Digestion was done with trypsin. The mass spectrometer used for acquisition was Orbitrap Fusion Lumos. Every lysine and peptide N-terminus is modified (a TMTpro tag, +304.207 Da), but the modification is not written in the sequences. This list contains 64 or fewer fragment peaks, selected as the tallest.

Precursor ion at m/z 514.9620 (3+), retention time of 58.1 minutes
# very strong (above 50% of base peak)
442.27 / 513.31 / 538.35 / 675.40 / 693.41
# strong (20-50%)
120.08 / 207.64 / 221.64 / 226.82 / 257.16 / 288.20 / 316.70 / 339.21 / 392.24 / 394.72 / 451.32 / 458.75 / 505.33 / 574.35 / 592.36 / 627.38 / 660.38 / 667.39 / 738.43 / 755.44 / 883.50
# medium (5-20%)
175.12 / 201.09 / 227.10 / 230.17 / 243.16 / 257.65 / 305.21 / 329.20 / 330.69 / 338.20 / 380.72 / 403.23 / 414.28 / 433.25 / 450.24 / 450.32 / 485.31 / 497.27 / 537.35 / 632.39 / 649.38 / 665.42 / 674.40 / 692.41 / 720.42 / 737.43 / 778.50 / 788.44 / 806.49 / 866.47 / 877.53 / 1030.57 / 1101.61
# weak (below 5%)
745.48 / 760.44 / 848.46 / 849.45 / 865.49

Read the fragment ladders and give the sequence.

In neutral form, the 3+ precursor at m/z 514.9620 has a mass of 1541.864 Da.

y fragments, read from the C-terminus, starting with one water and one proton (19.018):
y1 175.12: +156.10 = R
y2 288.20: +113.08 = L/I
y? 627.38: +339.18 = a gap of unknown composition
y? 755.44: +128.06 = Q
y? 883.50: +128.06 = Q
y? 1030.57: +147.07 = F
y? 1101.61: +71.04 = A
From the end of the y ladder to the whole peptide (MH+): 441.26 = H with the terminal +304.21

b series | from N-terminus | start H+ (1.007):
b1 442.27: +441.26 = H with the terminal +304.21
b2 513.31: +71.04 = A
b3 660.38: +147.07 = F
b4 788.44: +128.06 = Q

That gives HAFQQ<gap 339.18>LR; these steps do not settle the rest. L = Leu or Ile.

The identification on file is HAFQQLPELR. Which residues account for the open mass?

LPE accounts for the 339.18 gap (calc. 339.179).
Calculated mass 1541.864 Da; observed 1541.864 Da.

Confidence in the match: very high, 99%
Matched peaks: 120.08: imm. F; 175.12: y1+; 221.64: b1++; 227.10: internal-PE; 257.16: b2++; 257.65: y4++; 288.20: y2+; 305.21: whole tag; 330.69: b3++; 394.72: b4++; 414.28: a1+; 433.25: y7-H2O++; 442.27: b1+; 450.24: b5-NH3++; 458.75: b5++; 485.31: a2+; 497.27: y4-NH3+; 513.31: b2+; 627.38: y5+; 632.39: a3+; 660.38: b3+; 737.43: y6-H2O+; 755.44: y6+; 760.44: a4+; 788.44: b4+; 865.49: y7-H2O+; 866.47: y7-NH3+; 883.50: y7+; 1030.57: y8+; 1101.61: y9+
Looks chimeric with: SISTIAESK, charge 3, m/z 515.31; its peaks: 451.32: y1+; 505.33: b2+; 538.35: y2+; 592.36: b3+; 667.39: y3+; 693.41: b4+; 738.43: y4+; 806.49: b5+; 877.53: b6+